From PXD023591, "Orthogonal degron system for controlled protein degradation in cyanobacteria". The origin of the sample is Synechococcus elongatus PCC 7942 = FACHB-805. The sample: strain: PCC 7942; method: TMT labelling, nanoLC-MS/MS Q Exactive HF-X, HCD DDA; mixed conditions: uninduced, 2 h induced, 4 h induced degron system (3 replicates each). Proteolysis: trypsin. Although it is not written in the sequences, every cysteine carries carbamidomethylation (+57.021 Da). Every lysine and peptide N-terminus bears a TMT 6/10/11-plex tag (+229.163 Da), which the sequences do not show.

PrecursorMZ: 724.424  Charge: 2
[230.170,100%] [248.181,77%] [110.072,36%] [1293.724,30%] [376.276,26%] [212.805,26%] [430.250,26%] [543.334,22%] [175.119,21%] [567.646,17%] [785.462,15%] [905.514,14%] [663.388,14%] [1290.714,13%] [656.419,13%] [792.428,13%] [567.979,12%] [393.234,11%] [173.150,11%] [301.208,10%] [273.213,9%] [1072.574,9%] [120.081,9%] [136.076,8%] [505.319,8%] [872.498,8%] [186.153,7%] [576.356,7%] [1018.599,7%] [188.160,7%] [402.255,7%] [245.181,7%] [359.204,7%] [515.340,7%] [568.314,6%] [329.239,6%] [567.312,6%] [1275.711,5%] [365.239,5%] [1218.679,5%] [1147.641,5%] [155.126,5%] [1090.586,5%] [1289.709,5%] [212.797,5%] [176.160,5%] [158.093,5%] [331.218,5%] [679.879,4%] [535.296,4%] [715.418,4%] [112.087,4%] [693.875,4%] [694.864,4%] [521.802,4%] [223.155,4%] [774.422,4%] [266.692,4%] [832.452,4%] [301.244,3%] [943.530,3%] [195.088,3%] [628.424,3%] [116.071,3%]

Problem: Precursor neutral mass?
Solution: It is 1446.833 Da, since (m/z − 1.00728) × 2 gives that value.

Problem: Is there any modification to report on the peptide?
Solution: No.

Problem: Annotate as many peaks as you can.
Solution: y1 = 376.276, y2 = 505.319, y3 = 576.356, y4 = 663.388, y5 = 792.428, y6 = 905.514, y7 = 1018.599, y8 = 1147.641, b1 = 301.208, b2 = 430.250, b3 = 543.334, b4 = 656.419, b5 = 785.462, b6 = 872.498, b7 = 943.530, b8 = 1072.574, y5-H2O = 774.422, a1 = 273.213, a2 = 402.255, a3 = 515.340, a4 = 628.424, prec-H2O 2+ = 715.418, tag ion = 230.170

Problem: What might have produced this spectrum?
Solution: AELLESAEK
Confidence in the match: 0.99